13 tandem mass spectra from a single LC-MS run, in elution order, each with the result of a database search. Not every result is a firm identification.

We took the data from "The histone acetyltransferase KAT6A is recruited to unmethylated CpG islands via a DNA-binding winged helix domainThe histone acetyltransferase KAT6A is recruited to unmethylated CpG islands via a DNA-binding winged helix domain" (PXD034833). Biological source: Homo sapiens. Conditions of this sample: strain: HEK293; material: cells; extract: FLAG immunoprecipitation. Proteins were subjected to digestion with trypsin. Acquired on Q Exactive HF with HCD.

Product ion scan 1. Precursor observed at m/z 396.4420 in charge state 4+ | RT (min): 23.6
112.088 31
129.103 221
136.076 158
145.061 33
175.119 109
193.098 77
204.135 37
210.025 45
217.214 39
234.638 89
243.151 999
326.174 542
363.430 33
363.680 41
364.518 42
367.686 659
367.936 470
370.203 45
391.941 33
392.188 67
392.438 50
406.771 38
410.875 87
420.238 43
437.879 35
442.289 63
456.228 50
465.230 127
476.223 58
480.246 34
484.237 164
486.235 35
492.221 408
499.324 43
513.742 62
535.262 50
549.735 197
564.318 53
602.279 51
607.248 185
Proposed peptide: DGYRDGYRDGPRR
Est. probability: 90%
Elemental formula: C65H99N25O22
Bonds covered: 5 of 12
Taxon: Homo sapiens
Order not shown by the fragments: G2-R4, G6-D9, G10-R12
Labelled peaks:
112.088 31 Imm-R-NH3
129.103 221 ?
136.076 158 Imm-Y
145.061 33 a2
175.119 109 y1
193.098 77 ?
204.135 37 ?
210.025 45 ?
217.214 39 ?
234.638 89 y4-NH3^2
243.151 999 y4^2
326.174 542 y8^3
363.430 33 ?
363.680 41 ?
364.518 42 y9^3
367.686 659 y12^4
367.936 470 y12^4 M+1
370.203 45 y6-NH3^2
391.941 33 parent-H2O^4
392.188 67 parent-NH3^4
392.438 50 parent-NH3^4 M+1
406.771 38 ?
410.875 87 ?
420.238 43 ?
437.879 35 ?
442.289 63 ?
456.228 50 ?
465.230 127 ?
476.223 58 ?
480.246 34 y8-NH3^2
484.237 164 ?
486.235 35 ?
492.221 408 b4
499.324 43 ?
513.742 62 ?
535.262 50 ?
549.735 197 b9^2
564.318 53 ?
602.279 51 ?
607.248 185 b5

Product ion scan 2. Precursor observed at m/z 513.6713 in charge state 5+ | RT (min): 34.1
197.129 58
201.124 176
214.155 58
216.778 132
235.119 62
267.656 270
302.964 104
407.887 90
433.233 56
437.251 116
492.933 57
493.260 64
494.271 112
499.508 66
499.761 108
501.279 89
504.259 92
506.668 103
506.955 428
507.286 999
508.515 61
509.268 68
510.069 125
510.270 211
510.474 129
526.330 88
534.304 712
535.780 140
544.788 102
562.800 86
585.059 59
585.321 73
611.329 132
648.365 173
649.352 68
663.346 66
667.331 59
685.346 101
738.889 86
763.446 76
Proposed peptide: EVYRHFGKAPGTPHSHTKPYVR
Est. probability: 90%
Elemental formula: C117H174N36O30
Bonds covered: 9 of 21
Taxon: Homo sapiens
Order not shown by the fragments: E1-H5, F6-K8, P10-T12, S15-H16, T17-K18, Y20-R22
Labelled peaks:
197.129 58 ?
201.124 176 a2
214.155 58 ?
216.778 132 ?
235.119 62 int(PH)
267.656 270 y4^2
302.964 104 ?
407.887 90 y10^3
433.233 56 ?
437.251 116 y3
492.933 57 y13^3
493.260 64 ?
494.271 112 y8^2
499.508 66 ?
499.761 108 ?
501.279 89 ?
504.259 92 ?
506.668 103 ?
506.955 428 ?
507.286 999 ?
508.515 61 ?
509.268 68 b8^2
510.069 125 parent-H2O^5
510.270 211 parent-NH3^5
510.474 129 parent-NH3^5 M+1
526.330 88 ?
534.304 712 y4
535.780 140 b9-H2O^2
544.788 102 b9^2
562.800 86 y9^2
585.059 59 ?
585.321 73 ?
611.329 132 y10^2
648.365 173 ?
649.352 68 ?
663.346 66 b12-H2O^2
667.331 59 b5-H2O
685.346 101 b5
738.889 86 y13^2
763.446 76 y6

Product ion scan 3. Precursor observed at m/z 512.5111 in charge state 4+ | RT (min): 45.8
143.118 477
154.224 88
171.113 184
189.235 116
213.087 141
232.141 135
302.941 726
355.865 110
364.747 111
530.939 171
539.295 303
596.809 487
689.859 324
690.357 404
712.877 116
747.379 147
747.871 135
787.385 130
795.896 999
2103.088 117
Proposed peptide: AVASQPDSVDAAERAEKFR
Est. probability: 90%
Elemental formula: C86H139N27O31
Bonds covered: 6 of 18
Taxon: Homo sapiens
Order not shown by the fragments: A1-V2, A3-Q5, S8-V9, A11-R19
Labelled peaks:
143.118 477 a2
154.224 88 ?
171.113 184 b2
189.235 116 ?
213.087 141 int(PD)
232.141 135 ?
302.941 726 ?
355.865 110 ?
364.747 111 ?
530.939 171 y14^3
539.295 303 y9^2
596.809 487 y10^2
689.859 324 y12^2
690.357 404 y12^2 M+1
712.877 116 ?
747.379 147 y13^2
747.871 135 ?
787.385 130 y14-NH3^2
795.896 999 y14^2
2103.088 117 ?

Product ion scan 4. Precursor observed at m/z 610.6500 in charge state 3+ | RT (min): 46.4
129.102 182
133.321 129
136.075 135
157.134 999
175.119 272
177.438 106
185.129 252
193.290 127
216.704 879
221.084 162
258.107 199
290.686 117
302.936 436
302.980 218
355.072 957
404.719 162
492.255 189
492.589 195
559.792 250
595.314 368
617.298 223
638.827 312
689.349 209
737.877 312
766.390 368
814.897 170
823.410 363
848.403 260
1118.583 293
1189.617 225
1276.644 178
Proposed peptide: AINGPTSASGDDISKLQR
Est. probability: 90%
Elemental formula: C75H128N24O29
Bonds covered: 8 of 17
Taxon: Homo sapiens
Order not shown by the fragments: A1-I2, S9-Q17
Labelled peaks:
129.102 182 ?
133.321 129 ?
136.075 135 ?
157.134 999 a2
175.119 272 y1
177.438 106 ?
185.129 252 b2
193.290 127 ?
216.704 879 ?
221.084 162 ?
258.107 199 ?
290.686 117 ?
302.936 436 ?
302.980 218 ?
355.072 957 ?
404.719 162 ?
492.255 189 ?
492.589 195 ?
559.792 250 y10^2
595.314 368 y11^2
617.298 223 ?
638.827 312 y12^2
689.349 209 y13^2
737.877 312 y14^2
766.390 368 y15^2
814.897 170 y16-NH3^2
823.410 363 y16^2
848.403 260 ?
1118.583 293 y10
1189.617 225 y11
1276.644 178 y12

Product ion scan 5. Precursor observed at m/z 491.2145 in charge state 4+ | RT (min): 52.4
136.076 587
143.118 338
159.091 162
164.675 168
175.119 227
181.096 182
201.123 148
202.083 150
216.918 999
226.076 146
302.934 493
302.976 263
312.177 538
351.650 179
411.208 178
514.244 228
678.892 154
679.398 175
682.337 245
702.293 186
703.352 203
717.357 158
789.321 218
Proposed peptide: FGRDLNYC[Carbamidomethyl]FSGMSDHR
Est. probability: 90%
Elemental formula: C83H120N26O26S2
Bonds covered: 6 of 15
Order not shown by the fragments: F1-N6, Y7-F9, G11-M12, S13-D14
Labelled peaks:
136.076 587 Imm-Y
143.118 338 ?
159.091 162 ?
164.675 168 ?
175.119 227 y1
181.096 182 ?
201.123 148 ?
202.083 150 ?
216.918 999 ?
226.076 146 ?
302.934 493 ?
302.976 263 ?
312.177 538 y2
351.650 179 y6^2
411.208 178 ?
514.244 228 y4
678.892 154 ?
679.398 175 ?
682.337 245 ?
702.293 186 y6
703.352 203 b6
717.357 158 ?
789.321 218 y7

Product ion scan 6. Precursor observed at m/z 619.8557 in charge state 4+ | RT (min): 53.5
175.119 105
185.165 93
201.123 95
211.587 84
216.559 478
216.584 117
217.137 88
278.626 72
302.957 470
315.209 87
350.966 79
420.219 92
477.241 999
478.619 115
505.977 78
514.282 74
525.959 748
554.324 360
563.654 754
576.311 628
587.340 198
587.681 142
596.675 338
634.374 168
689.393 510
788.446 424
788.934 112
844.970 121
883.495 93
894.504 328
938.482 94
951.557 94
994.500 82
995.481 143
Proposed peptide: ALRDAKLDKAQIHDLVLVGGSTR
Est. probability: 90%
Elemental formula: C107H186N34O33
Bonds covered: 8 of 22
Taxon: Homo sapiens
Order not shown by the fragments: A1-D8, K9-D14, G20-T22
Labelled peaks:
175.119 105 y1
185.165 93 ?
201.123 95 ?
211.587 84 ?
216.559 478 ?
216.584 117 ?
217.137 88 ?
278.626 72 ?
302.957 470 ?
315.209 87 ?
350.966 79 ?
420.219 92 y4
477.241 999 y5
478.619 115 ?
505.977 78 ?
514.282 74 ?
525.959 748 b14^3
554.324 360 ?
563.654 754 b15^3
576.311 628 y6
587.340 198 ?
587.681 142 ?
596.675 338 b16^3
634.374 168 b17^3
689.393 510 y7
788.446 424 ?
788.934 112 y15-NH3^2
844.970 121 b15^2
883.495 93 b8
894.504 328 b16^2
938.482 94 ?
951.557 94 ?
994.500 82 ?
995.481 143 ?

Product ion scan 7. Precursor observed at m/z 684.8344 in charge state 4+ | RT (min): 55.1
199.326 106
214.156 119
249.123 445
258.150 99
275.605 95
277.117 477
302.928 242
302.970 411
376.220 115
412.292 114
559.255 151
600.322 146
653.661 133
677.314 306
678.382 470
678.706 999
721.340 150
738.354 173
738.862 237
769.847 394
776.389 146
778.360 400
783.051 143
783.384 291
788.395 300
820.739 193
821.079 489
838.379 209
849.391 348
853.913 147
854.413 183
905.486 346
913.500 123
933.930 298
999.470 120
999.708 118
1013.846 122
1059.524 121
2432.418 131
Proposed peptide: FELGKLMELHGEGSSSGKATGDETGAK
Est. probability: 90%
Elemental formula: C115H186N32O43S
Bonds covered: 9 of 26
Taxon: Homo sapiens
Order not shown by the fragments: F1-E2, G4-K5, L6-L9, G11-K18, G21-E23, T24-K27
Labelled peaks:
199.326 106 ?
214.156 119 ?
249.123 445 a2
258.150 99 ?
275.605 95 ?
277.117 477 b2
302.928 242 ?
302.970 411 ?
376.220 115 y4
412.292 114 int(LGKL)
559.255 151 y18^3
600.322 146 ?
653.661 133 b19^3
677.314 306 y7
678.382 470 ?
678.706 999 ?
721.340 150 y22^3
738.354 173 ?
738.862 237 ?
769.847 394 y17^2
776.389 146 ?
778.360 400 y8
783.051 143 y24^3
783.384 291 y24^3 M+1
788.395 300 ?
820.739 193 y25^3
821.079 489 y25^3 M+1
838.379 209 y18^2
849.391 348 y9
853.913 147 ?
854.413 183 ?
905.486 346 ?
913.500 123 ?
933.930 298 ?
999.470 120 ?
999.708 118 ?
1013.846 122 ?
1059.524 121 ?
2432.418 131 ?

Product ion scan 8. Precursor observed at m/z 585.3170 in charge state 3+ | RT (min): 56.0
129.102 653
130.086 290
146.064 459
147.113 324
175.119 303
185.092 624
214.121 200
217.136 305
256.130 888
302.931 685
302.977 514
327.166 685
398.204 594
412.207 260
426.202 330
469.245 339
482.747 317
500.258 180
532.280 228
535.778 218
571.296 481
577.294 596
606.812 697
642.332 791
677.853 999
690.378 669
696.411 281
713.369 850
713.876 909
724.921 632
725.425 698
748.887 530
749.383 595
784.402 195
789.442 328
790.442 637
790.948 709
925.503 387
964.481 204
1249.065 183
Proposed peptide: PSAAAAAIAVAAAEEERR
Est. probability: 60%
Labelled peaks:
129.102 653 ?
130.086 290 ?
146.064 459 ?
147.113 324 ?
175.119 303 y1
185.092 624 b2
214.121 200 ?
217.136 305 ?
256.130 888 b3
302.931 685 ?
302.977 514 ?
327.166 685 b4
398.204 594 b5
412.207 260 ?
426.202 330 ?
469.245 339 b6
482.747 317 ?
500.258 180 ?
532.280 228 ?
535.778 218 ?
571.296 481 y4-H2O
577.294 596 ?
606.812 697 ?
642.332 791 ?
677.853 999 ?
690.378 669 ?
696.411 281 ?
713.369 850 ?
713.876 909 ?
724.921 632 ?
725.425 698 ?
748.887 530 ?
749.383 595 ?
784.402 195 ?
789.442 328 ?
790.442 637 ?
790.948 709 ?
925.503 387 ?
964.481 204 ?
1249.065 183 ?

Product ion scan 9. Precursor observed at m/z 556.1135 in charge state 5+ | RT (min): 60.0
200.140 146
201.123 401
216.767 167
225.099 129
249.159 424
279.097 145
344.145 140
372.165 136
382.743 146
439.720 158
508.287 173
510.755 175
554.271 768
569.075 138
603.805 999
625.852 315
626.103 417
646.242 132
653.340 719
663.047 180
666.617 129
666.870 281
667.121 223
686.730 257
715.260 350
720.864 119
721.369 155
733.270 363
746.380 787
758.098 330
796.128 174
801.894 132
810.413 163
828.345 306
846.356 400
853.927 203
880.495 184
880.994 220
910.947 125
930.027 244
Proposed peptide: LYDIDVAKVNTLIRPDGEKKAYVR
Est. probability: 90%
Elemental formula: C125H206N34O37
Bonds covered: 7 of 23
Taxon: Homo sapiens
Order not shown by the fragments: L1-I4, D5-V6, N10-E18, A21-R24
Labelled peaks:
200.140 146 ?
201.123 401 ?
216.767 167 ?
225.099 129 ?
249.159 424 a2
279.097 145 ?
344.145 140 ?
372.165 136 ?
382.743 146 y6^2
439.720 158 ?
508.287 173 y4
510.755 175 ?
554.271 768 ?
569.075 138 ?
603.805 999 ?
625.852 315 ?
626.103 417 ?
646.242 132 ?
653.340 719 ?
663.047 180 y17^3
666.617 129 ?
666.870 281 ?
667.121 223 ?
686.730 257 y18^3
715.260 350 ?
720.864 119 ?
721.369 155 ?
733.270 363 ?
746.380 787 ?
758.098 330 y20^3
796.128 174 ?
801.894 132 ?
810.413 163 ?
828.345 306 ?
846.356 400 ?
853.927 203 ?
880.495 184 y15^2
880.994 220 y15^2 M+1
910.947 125 ?
930.027 244 y16^2

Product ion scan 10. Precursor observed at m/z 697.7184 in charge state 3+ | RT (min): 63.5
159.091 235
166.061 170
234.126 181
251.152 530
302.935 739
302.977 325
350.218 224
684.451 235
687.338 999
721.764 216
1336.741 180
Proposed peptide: LHVAVKVLQDMGLPTGAEGR
Est. probability: 60%
Labelled peaks:
159.091 235 ?
166.061 170 ?
234.126 181 ?
251.152 530 b2
302.935 739 ?
302.977 325 ?
350.218 224 b3
684.451 235 ?
687.338 999 y7
721.764 216 ?
1336.741 180 ?

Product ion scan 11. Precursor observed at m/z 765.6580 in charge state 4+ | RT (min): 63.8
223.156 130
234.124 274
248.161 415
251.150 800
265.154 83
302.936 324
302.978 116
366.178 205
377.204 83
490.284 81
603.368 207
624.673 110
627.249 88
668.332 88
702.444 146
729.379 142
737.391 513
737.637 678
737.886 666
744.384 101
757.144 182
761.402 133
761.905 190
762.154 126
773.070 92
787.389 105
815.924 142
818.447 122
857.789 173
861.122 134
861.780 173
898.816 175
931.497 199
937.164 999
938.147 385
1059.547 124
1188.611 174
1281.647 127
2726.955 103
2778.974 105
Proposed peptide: LHDIEFYKARVEELKEDNQVLLETK
Est. probability: 90%
Elemental formula: C137H219N35O44
Bonds covered: 11 of 24
Taxon: Homo sapiens
Order not shown by the fragments: E5-E13, L14-K15, E16-Q19, T24-K25
Labelled peaks:
223.156 130 a2
234.124 274 ?
248.161 415 y2
251.150 800 b2
265.154 83 ?
302.936 324 ?
302.978 116 ?
366.178 205 b3
377.204 83 y3
490.284 81 y4
603.368 207 y5
624.673 110 b15^3
627.249 88 ?
668.332 88 ?
702.444 146 y6
729.379 142 ?
737.391 513 y24^4
737.637 678 y24^4 M+1
737.886 666 y24^4 M+2
744.384 101 ?
757.144 182 ?
761.402 133 parent-NH3^4
761.905 190 ?
762.154 126 ?
773.070 92 ?
787.389 105 ?
815.924 142 b13^2
818.447 122 ?
857.789 173 ?
861.122 134 y21^3
861.780 173 ?
898.816 175 y22^3
931.497 199 ?
937.164 999 y23^3
938.147 385 b23^3
1059.547 124 ?
1188.611 174 y10
1281.647 127 ?
2726.955 103 ?
2778.974 105 ?

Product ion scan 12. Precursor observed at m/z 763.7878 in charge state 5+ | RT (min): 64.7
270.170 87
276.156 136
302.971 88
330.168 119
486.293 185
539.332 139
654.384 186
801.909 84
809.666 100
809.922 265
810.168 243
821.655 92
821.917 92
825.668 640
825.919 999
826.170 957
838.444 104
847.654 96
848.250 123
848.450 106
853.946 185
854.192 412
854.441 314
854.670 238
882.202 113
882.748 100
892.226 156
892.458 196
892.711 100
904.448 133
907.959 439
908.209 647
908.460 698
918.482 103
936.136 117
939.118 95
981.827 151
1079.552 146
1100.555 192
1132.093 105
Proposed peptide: SVSELPIM[Oxidation]HQDWLNGKEFKC[Carbamidomethyl]RVNSAAFPAPIEK
Est. probability: 60%
Labelled peaks:
270.170 87 ?
276.156 136 y2
302.971 88 ?
330.168 119 ?
486.293 185 y4
539.332 139 ?
654.384 186 y6
801.909 84 ?
809.666 100 ?
809.922 265 ?
810.168 243 ?
821.655 92 ?
821.917 92 ?
825.668 640 ?
825.919 999 ?
826.170 957 ?
838.444 104 ?
847.654 96 ?
848.250 123 ?
848.450 106 ?
853.946 185 ?
854.192 412 ?
854.441 314 ?
854.670 238 ?
882.202 113 ?
882.748 100 ?
892.226 156 ?
892.458 196 ?
892.711 100 ?
904.448 133 ?
907.959 439 ?
908.209 647 ?
908.460 698 ?
918.482 103 ?
936.136 117 ?
939.118 95 ?
981.827 151 ?
1079.552 146 ?
1100.555 192 y28^3
1132.093 105 y20^2

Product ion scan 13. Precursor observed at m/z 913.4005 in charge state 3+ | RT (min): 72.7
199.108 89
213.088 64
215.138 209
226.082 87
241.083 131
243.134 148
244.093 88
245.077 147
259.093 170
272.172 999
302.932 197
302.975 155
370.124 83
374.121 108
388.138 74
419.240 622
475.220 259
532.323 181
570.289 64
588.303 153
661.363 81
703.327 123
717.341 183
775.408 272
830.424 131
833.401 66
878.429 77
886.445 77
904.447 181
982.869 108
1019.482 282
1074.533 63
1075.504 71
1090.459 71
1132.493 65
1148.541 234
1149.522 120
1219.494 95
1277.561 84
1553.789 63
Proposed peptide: LEPTFEIDEEEEEEDENELFPR
Est. probability: 99%
Elemental formula: C118H172N26O49
Bonds covered: 13 of 21
Taxon: Homo sapiens
Order not shown by the fragments: L1-E2, P3-F5, D8-E12, P21-R22
Labelled peaks:
199.108 89 int(PT)
213.088 64 ?
215.138 209 a2
226.082 87 int(EN-H2O)
241.083 131 int(EE-H2O)
243.134 148 b2
244.093 88 int(EN)
245.077 147 int(DE)
259.093 170 int(EE)
272.172 999 y2
302.932 197 ?
302.975 155 ?
370.124 83 ?
374.121 108 int(DEE)
388.138 74 ?
419.240 622 y3
475.220 259 int(EPTF)
532.323 181 y4
570.289 64 b5-H2O
588.303 153 b5
661.363 81 y5
703.327 123 int(PTFEID)
717.341 183 b6
775.408 272 y6
830.424 131 b7
833.401 66 ?
878.429 77 ?
886.445 77 y7-H2O
904.447 181 y7
982.869 108 ?
1019.482 282 y8
1074.533 63 ?
1075.504 71 ?
1090.459 71 ?
1132.493 65 ?
1148.541 234 y9
1149.522 120 ?
1219.494 95 ?
1277.561 84 y10
1553.789 63 ?